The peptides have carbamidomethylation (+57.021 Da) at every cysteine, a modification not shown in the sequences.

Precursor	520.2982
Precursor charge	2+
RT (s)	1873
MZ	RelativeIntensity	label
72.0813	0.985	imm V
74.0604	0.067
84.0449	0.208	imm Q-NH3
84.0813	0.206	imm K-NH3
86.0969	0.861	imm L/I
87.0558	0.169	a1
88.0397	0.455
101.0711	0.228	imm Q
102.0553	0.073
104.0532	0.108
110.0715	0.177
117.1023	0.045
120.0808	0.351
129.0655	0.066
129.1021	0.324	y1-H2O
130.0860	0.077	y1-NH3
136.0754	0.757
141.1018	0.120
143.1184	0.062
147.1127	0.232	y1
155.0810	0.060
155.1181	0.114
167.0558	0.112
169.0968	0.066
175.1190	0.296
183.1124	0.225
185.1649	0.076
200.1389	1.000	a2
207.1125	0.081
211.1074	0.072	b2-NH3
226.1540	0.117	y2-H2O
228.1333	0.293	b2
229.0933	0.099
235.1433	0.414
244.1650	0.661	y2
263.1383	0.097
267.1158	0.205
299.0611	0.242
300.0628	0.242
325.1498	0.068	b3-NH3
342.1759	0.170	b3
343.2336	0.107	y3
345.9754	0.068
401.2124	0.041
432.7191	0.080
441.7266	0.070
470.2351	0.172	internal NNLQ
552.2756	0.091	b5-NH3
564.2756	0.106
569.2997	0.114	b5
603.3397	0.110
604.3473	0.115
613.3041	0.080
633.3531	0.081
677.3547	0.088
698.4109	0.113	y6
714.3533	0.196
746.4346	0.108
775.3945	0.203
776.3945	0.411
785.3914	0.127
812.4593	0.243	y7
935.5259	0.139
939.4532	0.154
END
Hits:
  NLNNLQVPK: 0.99
Share of listed intensity explained: 49%; Cleavages seen: 6 of 8; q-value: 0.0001; Taxon: Toxoplasma gondii; Residues the ladder does not order: N1-L2, N4-L5

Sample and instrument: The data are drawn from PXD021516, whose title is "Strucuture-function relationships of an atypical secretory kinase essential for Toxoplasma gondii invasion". Taxon: Toxoplasma gondii GT1. Digestion of the proteins employed trypsin. Acquired on Q Exactive Plus.